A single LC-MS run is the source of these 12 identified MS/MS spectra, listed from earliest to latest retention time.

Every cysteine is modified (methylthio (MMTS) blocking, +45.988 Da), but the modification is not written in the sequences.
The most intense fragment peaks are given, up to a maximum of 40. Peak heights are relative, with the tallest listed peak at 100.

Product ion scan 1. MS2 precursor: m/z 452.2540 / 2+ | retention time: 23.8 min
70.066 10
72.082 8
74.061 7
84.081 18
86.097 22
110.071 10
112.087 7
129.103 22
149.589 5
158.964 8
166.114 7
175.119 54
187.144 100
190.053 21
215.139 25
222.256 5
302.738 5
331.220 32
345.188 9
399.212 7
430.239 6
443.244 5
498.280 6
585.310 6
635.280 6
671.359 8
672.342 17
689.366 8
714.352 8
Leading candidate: TITAADRR
Estimated probability: 85%
Intensity explained: 65%; Source protein: Cytoplasmic 60S subunit biogenesis factor REH1 (REH1, Q06709); Residues whose order the peaks leave open: T1-I2, T3-D6
Ion assignments:
70.066 10 n/a
72.082 8 n/a
74.061 7 a1
84.081 18 n/a
86.097 22 Imm-L/I
110.071 10 n/a
112.087 7 Imm-R-NH3
129.103 22 n/a
149.589 5 n/a
158.964 8 n/a
166.114 7 n/a
175.119 54 y1
187.144 100 a2
190.053 21 n/a
215.139 25 b2
222.256 5 n/a
302.738 5 n/a
331.220 32 y2
345.188 9 y6^2
399.212 7 n/a
430.239 6 n/a
443.244 5 p-H2O^2
498.280 6 n/a
585.310 6 n/a
635.280 6 n/a
671.359 8 y6-H2O
672.342 17 y6-NH3
689.366 8 y6
714.352 8 n/a

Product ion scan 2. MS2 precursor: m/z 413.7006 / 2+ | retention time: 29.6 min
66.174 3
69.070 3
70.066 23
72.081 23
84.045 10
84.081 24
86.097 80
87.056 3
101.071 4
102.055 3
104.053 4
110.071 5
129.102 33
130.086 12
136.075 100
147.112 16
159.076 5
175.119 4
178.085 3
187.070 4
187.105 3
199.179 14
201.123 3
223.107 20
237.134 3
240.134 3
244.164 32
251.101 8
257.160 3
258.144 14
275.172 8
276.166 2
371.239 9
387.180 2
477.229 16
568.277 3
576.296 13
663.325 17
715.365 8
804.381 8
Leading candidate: YSVSDQK
Estimated probability: 99%
Intensity explained: 59%; Source protein: Superkiller protein 3 (SKI3, P17883); Residues whose order the peaks leave open: S4-D5
Ion assignments:
66.174 3 n/a
69.070 3 n/a
70.066 23 n/a
72.081 23 Imm-V
84.045 10 Imm-Q-NH3
84.081 24 Imm-K-NH3
86.097 80 n/a
87.056 3 n/a
101.071 4 Imm-Q
102.055 3 n/a
104.053 4 n/a
110.071 5 n/a
129.102 33 y1-H2O
130.086 12 y1-NH3
136.075 100 Imm-Y
147.112 16 y1
159.076 5 n/a
175.119 4 n/a
178.085 3 n/a
187.070 4 n/a
187.105 3 int. SV
199.179 14 n/a
201.123 3 n/a
223.107 20 a2
237.134 3 n/a
240.134 3 n/a
244.164 32 n/a
251.101 8 b2
257.160 3 y2-H2O
258.144 14 y2-NH3
275.172 8 y2
276.166 2 n/a
371.239 9 n/a
387.180 2 n/a
477.229 16 y4
568.277 3 n/a
576.296 13 y5
663.325 17 y6
715.365 8 n/a
804.381 8 n/a

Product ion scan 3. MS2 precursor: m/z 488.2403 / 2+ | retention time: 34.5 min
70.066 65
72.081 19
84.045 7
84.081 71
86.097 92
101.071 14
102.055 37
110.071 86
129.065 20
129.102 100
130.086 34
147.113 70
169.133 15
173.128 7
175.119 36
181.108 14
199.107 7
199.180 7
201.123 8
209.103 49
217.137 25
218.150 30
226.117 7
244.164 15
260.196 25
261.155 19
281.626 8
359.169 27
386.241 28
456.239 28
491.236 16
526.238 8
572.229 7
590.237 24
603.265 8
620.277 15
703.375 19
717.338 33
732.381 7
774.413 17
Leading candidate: HAM(ox)SFPAAK
Estimated probability: 99%
Intensity explained: 59%; Source protein: 25S rRNA (cytosine(2278)-C(5))-methyltransferase (RCM1, P53972); Residues whose order the peaks leave open: H1-A2, M3-F5, P6-A7
Ion assignments:
70.066 65 Imm-P
72.081 19 n/a
84.045 7 n/a
84.081 71 Imm-K-NH3
86.097 92 n/a
101.071 14 n/a
102.055 37 n/a
110.071 86 Imm-H
129.065 20 n/a
129.102 100 y1-H2O
130.086 34 y1-NH3
147.113 70 y1
169.133 15 n/a
173.128 7 n/a
175.119 36 n/a
181.108 14 a2
199.107 7 n/a
199.180 7 n/a
201.123 8 y2-NH3
209.103 49 b2
217.137 25 n/a
218.150 30 y2
226.117 7 n/a
244.164 15 n/a
260.196 25 n/a
261.155 19 n/a
281.626 8 n/a
359.169 27 n/a
386.241 28 y4
456.239 28 p-CH4SO^2
491.236 16 n/a
526.238 8 b5-CH4SO
572.229 7 b5-H2O
590.237 24 b5
603.265 8 n/a
620.277 15 n/a
703.375 19 y7-CH4SO
717.338 33 n/a
732.381 7 n/a
774.413 17 y8-CH4SO

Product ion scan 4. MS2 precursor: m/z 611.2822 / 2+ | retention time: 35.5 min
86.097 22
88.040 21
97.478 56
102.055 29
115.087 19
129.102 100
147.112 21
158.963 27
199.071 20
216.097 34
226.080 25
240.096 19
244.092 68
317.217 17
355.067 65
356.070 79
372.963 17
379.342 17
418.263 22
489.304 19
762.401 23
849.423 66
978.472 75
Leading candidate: NEESDGTATGLK
Estimated probability: 99%
Intensity explained: 63%; Source protein: Uncharacterized protein YDR239C (YDR239C, Q03780); Residues whose order the peaks leave open: N1-E2, D5-T7, G10-L11
Ion assignments:
86.097 22 Imm-L/I
88.040 21 Imm-D
97.478 56 n/a
102.055 29 Imm-E
115.087 19 n/a
129.102 100 y1-H2O
147.112 21 y1
158.963 27 n/a
199.071 20 n/a
216.097 34 a2
226.080 25 b2-H2O
240.096 19 n/a
244.092 68 b2
317.217 17 y3
355.067 65 n/a
356.070 79 n/a
372.963 17 n/a
379.342 17 n/a
418.263 22 y4
489.304 19 y5
762.401 23 y8
849.423 66 y9
978.472 75 y10

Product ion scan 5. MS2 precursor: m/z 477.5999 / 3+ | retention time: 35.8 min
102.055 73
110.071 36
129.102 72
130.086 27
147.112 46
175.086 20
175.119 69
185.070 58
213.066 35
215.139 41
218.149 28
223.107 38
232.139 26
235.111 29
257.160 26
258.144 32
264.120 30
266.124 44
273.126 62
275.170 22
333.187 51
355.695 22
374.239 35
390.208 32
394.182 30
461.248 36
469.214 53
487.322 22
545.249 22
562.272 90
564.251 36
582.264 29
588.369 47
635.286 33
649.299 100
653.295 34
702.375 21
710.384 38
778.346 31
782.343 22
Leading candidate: KKQEEAETLVQK
Estimated probability: 99%
Intensity explained: 25%; Source protein: Ribosome assembly protein RRB1 (RRB1, Q04225); Residues whose order the peaks leave open: Q3-E7
Ion assignments:
102.055 73 Imm-E
110.071 36 n/a
129.102 72 b2^2
130.086 27 y1-NH3
147.112 46 y1
175.086 20 n/a
175.119 69 n/a
185.070 58 n/a
213.066 35 n/a
215.139 41 n/a
218.149 28 n/a
223.107 38 n/a
232.139 26 n/a
235.111 29 n/a
257.160 26 y2-H2O
258.144 32 y2-NH3
264.120 30 n/a
266.124 44 n/a
273.126 62 n/a
275.170 22 y2
333.187 51 n/a
355.695 22 n/a
374.239 35 y3
390.208 32 n/a
394.182 30 n/a
461.248 36 n/a
469.214 53 n/a
487.322 22 y4
545.249 22 n/a
562.272 90 n/a
564.251 36 n/a
582.264 29 n/a
588.369 47 y5
635.286 33 n/a
649.299 100 n/a
653.295 34 n/a
702.375 21 n/a
710.384 38 n/a
778.346 31 n/a
782.343 22 n/a

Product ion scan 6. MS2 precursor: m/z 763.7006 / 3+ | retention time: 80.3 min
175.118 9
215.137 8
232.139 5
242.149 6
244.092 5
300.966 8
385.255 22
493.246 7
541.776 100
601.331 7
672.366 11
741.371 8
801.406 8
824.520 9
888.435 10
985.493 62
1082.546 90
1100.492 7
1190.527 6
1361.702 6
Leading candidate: SGVNTLDTSSSSAPPSEASEPLR
Estimated probability: 90%
Intensity explained: 84%; Source protein: DNA replication licensing factor MCM4 (MCM4, P30665); Residues whose order the peaks leave open: S1-A13, S19-E20, P21-L22
Ion assignments:
175.118 9 y1
215.137 8 int. TL
232.139 5 n/a
242.149 6 n/a
244.092 5 n/a
300.966 8 n/a
385.255 22 y3
493.246 7 y9^2
541.776 100 y10^2
601.331 7 y5
672.366 11 y6
741.371 8 n/a
801.406 8 y7
824.520 9 n/a
888.435 10 y8
985.493 62 y9
1082.546 90 y10
1100.492 7 n/a
1190.527 6 n/a
1361.702 6 n/a

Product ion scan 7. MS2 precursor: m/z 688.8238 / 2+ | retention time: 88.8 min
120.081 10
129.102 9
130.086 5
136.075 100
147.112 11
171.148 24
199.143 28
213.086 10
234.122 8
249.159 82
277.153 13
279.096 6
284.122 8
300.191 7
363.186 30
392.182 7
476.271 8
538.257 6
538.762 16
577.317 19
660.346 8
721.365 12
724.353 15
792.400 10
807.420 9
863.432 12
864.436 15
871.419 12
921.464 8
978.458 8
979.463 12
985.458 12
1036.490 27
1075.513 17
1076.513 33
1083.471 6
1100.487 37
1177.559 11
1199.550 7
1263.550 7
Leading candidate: LYDNFM(ox)TISEK
Estimated probability: 99%
Intensity explained: 64%; Source protein: Uncharacterized protein YMR160W (YMR160W, Q03823); Residues whose order the peaks leave open: S9-E10
Ion assignments:
120.081 10 Imm-F
129.102 9 y1-H2O
130.086 5 y1-NH3
136.075 100 Imm-Y
147.112 11 y1
171.148 24 n/a
199.143 28 n/a
213.086 10 n/a
234.122 8 n/a
249.159 82 a2
277.153 13 b2
279.096 6 int. YD
284.122 8 n/a
300.191 7 n/a
363.186 30 y3
392.182 7 b3
476.271 8 y4
538.257 6 n/a
538.762 16 n/a
577.317 19 y5
660.346 8 n/a
721.365 12 n/a
724.353 15 y6
792.400 10 n/a
807.420 9 y7-CH4SO
863.432 12 n/a
864.436 15 n/a
871.419 12 y7
921.464 8 y8-CH4SO
978.458 8 n/a
979.463 12 n/a
985.458 12 y8
1036.490 27 y9-CH4SO
1075.513 17 n/a
1076.513 33 n/a
1083.471 6 b9-H2O
1100.487 37 y9
1177.559 11 n/a
1199.550 7 y10-CH4SO
1263.550 7 y10

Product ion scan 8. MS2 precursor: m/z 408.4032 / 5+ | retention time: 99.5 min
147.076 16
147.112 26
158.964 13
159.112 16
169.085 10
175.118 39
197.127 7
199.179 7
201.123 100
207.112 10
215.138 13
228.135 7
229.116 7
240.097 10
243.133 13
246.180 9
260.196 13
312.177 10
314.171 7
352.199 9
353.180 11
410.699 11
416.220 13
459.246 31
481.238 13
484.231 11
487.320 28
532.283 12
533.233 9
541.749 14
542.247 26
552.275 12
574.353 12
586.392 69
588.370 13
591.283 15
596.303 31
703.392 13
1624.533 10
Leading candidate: QQLEALSSVDFSHHFHR
Estimated probability: 99%
Intensity explained: 34%; Source protein: Chromatin structure-remodeling complex protein RSC14 (LDB7, P38210); Residues whose order the peaks leave open: Q1-S8, S12-H13
Ion assignments:
147.076 16 n/a
147.112 26 n/a
158.964 13 n/a
159.112 16 n/a
169.085 10 n/a
175.118 39 y1
197.127 7 n/a
199.179 7 n/a
201.123 100 n/a
207.112 10 n/a
215.138 13 n/a
228.135 7 n/a
229.116 7 n/a
240.097 10 b2-NH3
243.133 13 n/a
246.180 9 n/a
260.196 13 n/a
312.177 10 y2
314.171 7 int. LEA
352.199 9 b3-H2O
353.180 11 b3-NH3
410.699 11 y6^2
416.220 13 n/a
459.246 31 y3
481.238 13 b4-H2O
484.231 11 y7^2
487.320 28 n/a
532.283 12 n/a
533.233 9 y8-NH3^2
541.749 14 y8^2
542.247 26 n/a
552.275 12 b5-H2O
574.353 12 n/a
586.392 69 n/a
588.370 13 n/a
591.283 15 y9^2
596.303 31 y4
703.392 13 n/a
1624.533 10 n/a

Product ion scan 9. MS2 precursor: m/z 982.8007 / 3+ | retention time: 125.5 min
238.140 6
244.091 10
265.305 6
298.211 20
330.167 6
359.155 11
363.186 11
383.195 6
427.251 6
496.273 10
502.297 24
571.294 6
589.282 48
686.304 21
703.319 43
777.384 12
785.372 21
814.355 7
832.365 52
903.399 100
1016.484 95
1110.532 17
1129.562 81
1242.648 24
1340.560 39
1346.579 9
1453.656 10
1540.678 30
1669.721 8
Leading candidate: GVDKDGNVGNFNETEQILLAENPESEK
Estimated probability: 90%
Intensity explained: 76%; Source protein: Phosphatidylinositol-3-phosphatase SAC1 (SAC1, P32368); Residues whose order the peaks leave open: G1-N7, G9-E13, T14-Q16, P23-E24, S25-K27
Ion assignments:
238.140 6 n/a
244.091 10 int. NE
265.305 6 n/a
298.211 20 int. LLA
330.167 6 n/a
359.155 11 int. DKD
363.186 11 y3
383.195 6 b4-NH3
427.251 6 int. LLAE
496.273 10 n/a
502.297 24 n/a
571.294 6 n/a
589.282 48 y5
686.304 21 b7
703.319 43 y6
777.384 12 n/a
785.372 21 b8
814.355 7 y7-H2O
832.365 52 y7
903.399 100 y8
1016.484 95 y9
1110.532 17 n/a
1129.562 81 y10
1242.648 24 y11
1340.560 39 n/a
1346.579 9 b13
1453.656 10 n/a
1540.678 30 n/a
1669.721 8 n/a

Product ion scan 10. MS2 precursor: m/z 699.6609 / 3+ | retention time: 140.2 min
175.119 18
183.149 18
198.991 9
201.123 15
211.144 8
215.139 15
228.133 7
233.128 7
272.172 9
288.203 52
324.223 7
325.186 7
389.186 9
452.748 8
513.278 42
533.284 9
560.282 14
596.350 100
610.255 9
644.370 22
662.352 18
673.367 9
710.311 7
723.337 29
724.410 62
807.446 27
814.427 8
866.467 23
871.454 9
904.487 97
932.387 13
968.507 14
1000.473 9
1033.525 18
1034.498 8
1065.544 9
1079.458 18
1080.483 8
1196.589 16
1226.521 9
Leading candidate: MTGNHLYDFFM(ox)GAPLNPR
Estimated probability: 90%
Intensity explained: 34%; Source protein: Delta(24(24(1)))-sterol reductase ERG4 (ERG4, P25340); Residues whose order the peaks leave open: M1-D8, G12-A13, P14-N16
Ion assignments:
175.119 18 y1
183.149 18 n/a
198.991 9 n/a
201.123 15 n/a
211.144 8 n/a
215.139 15 n/a
228.133 7 n/a
233.128 7 n/a
272.172 9 y2
288.203 52 n/a
324.223 7 n/a
325.186 7 int. PLN
389.186 9 n/a
452.748 8 n/a
513.278 42 n/a
533.284 9 n/a
560.282 14 n/a
596.350 100 y5
610.255 9 n/a
644.370 22 n/a
662.352 18 n/a
673.367 9 n/a
710.311 7 n/a
723.337 29 n/a
724.410 62 y7
807.446 27 y8-CH4SO
814.427 8 n/a
866.467 23 n/a
871.454 9 y8
904.487 97 n/a
932.387 13 b8
968.507 14 n/a
1000.473 9 n/a
1033.525 18 n/a
1034.498 8 n/a
1065.544 9 n/a
1079.458 18 b9
1080.483 8 n/a
1196.589 16 n/a
1226.521 9 b10

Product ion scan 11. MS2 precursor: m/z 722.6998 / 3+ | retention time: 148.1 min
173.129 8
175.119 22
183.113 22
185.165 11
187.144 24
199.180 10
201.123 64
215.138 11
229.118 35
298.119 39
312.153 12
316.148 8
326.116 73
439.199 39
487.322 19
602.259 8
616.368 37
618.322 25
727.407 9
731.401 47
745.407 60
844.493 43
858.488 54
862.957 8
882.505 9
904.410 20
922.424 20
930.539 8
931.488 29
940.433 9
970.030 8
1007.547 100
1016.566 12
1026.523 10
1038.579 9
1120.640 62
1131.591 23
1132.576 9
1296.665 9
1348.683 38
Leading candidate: EVFKESDSIDSALEELNLK
Estimated probability: 90%
Intensity explained: 34%; Source protein: Transcriptional regulatory protein LGE1 (LGE1, Q02796); Residues whose order the peaks leave open: E1-V2, F3-S8, S11-A12, L16-K19
Ion assignments:
173.129 8 n/a
175.119 22 n/a
183.113 22 n/a
185.165 11 n/a
187.144 24 n/a
199.180 10 n/a
201.123 64 a2
215.138 11 n/a
229.118 35 b2
298.119 39 n/a
312.153 12 n/a
316.148 8 int. DSI
326.116 73 n/a
439.199 39 n/a
487.322 19 y4
602.259 8 n/a
616.368 37 y5
618.322 25 n/a
727.407 9 y6-H2O
731.401 47 n/a
745.407 60 y6
844.493 43 n/a
858.488 54 y7
862.957 8 n/a
882.505 9 n/a
904.410 20 b8-H2O
922.424 20 b8
930.539 8 n/a
931.488 29 n/a
940.433 9 n/a
970.030 8 n/a
1007.547 100 n/a
1016.566 12 y9
1026.523 10 n/a
1038.579 9 n/a
1120.640 62 n/a
1131.591 23 y10
1132.576 9 n/a
1296.665 9 n/a
1348.683 38 n/a

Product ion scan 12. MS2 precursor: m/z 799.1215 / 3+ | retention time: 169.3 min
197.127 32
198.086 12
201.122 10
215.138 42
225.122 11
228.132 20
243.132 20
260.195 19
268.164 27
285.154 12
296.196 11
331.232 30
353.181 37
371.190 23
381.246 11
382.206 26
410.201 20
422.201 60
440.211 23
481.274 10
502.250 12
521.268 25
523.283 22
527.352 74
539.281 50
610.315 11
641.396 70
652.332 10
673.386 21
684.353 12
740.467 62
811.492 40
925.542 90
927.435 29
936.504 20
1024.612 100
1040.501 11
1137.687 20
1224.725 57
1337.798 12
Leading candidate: EIQSVASETLISIVNAVNPVAIK
Estimated probability: 99%
Intensity explained: 78%; Source protein: Elongation factor 3A (YEF3, P16521); Residues whose order the peaks leave open: E1-I2, S4-L10, P19-V20, I22-K23
Ion assignments:
197.127 32 int. PV
198.086 12 n/a
201.122 10 int. IS
215.138 42 a2
225.122 11 b2-H2O
228.132 20 n/a
243.132 20 b2
260.195 19 y2
268.164 27 int. PVA
285.154 12 int. VNA
296.196 11 n/a
331.232 30 y3
353.181 37 b3-H2O
371.190 23 b3
381.246 11 int. PVAI
382.206 26 int. AVNP
410.201 20 n/a
422.201 60 n/a
440.211 23 b4-H2O
481.274 10 n/a
502.250 12 n/a
521.268 25 n/a
523.283 22 n/a
527.352 74 y5
539.281 50 b5-H2O
610.315 11 b6-H2O
641.396 70 y6
652.332 10 n/a
673.386 21 n/a
684.353 12 n/a
740.467 62 y7
811.492 40 y8
925.542 90 y9
927.435 29 b9-H2O
936.504 20 n/a
1024.612 100 y10
1040.501 11 n/a
1137.687 20 y11
1224.725 57 y12
1337.798 12 y13

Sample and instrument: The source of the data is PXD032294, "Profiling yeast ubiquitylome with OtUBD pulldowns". This one is from Saccharomyces cerevisiae. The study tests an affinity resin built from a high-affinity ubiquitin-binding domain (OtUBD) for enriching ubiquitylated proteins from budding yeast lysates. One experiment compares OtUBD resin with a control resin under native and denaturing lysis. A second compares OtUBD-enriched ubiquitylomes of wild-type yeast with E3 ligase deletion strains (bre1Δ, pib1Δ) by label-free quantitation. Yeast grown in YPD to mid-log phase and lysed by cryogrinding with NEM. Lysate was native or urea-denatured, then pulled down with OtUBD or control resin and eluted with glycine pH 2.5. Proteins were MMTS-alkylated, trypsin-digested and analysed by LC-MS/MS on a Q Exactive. Conditions of this sample: material: whole cell lysate, affinity pulldown eluate; medium: YPD; time: mid-exponential phase. Proteins were digested with trypsin. Which instrument? Q Exactive.